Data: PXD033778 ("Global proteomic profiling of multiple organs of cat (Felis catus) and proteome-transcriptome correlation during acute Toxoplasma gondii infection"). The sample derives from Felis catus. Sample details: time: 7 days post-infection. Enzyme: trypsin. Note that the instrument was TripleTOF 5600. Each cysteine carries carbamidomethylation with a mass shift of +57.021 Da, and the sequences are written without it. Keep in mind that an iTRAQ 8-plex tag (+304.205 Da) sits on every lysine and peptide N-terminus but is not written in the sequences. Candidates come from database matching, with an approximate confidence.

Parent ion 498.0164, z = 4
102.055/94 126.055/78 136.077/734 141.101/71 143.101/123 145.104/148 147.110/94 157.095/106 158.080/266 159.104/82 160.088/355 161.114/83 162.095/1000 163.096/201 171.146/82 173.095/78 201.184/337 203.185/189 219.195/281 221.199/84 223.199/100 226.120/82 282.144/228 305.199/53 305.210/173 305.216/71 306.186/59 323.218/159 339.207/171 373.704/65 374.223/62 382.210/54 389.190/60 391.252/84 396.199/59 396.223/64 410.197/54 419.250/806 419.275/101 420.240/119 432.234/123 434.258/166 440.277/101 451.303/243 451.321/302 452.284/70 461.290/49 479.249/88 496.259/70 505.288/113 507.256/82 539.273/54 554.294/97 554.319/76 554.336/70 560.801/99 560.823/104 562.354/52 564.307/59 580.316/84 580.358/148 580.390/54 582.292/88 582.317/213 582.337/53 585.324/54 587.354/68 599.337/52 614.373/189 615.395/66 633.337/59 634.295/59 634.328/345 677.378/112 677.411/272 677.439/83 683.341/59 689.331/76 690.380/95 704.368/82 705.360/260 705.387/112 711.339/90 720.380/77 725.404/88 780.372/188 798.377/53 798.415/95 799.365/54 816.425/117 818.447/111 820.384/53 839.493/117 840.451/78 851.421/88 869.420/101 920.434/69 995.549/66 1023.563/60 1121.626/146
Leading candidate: NYESAPPSPQYK
Conf.: 99%
Modifications: only the fixed ones | Theoretical neutral mass: 1988.0465 Da | Precursor error: -5.0 ppm | Intensity explained: 30% | Cleavages seen: 8 of 11 | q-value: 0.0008 | Stretches of unproven order: E3-S4, P7-S8, P9-Q10
Matched peaks:
ion	m/z
y1 +K	451.321
y2 +Y	614.373
y4 +PQ	839.493
y4^2+	420.240
y6 +PS	1023.563
y7^2+ +P	560.823
y10^2+ +ESA	704.368
b1 +N	419.250
b2 +Y	582.317
b4 +ES	798.377
b5 +A	869.420
y3-17	725.404
b2-18	564.307
b4-18	780.372
b5-18	851.421
a1	391.252
a2	554.319
int(PPS)	282.144
int(PSPQ)	410.197
immonium E	102.055
immonium Y	136.077
intact tag	305.210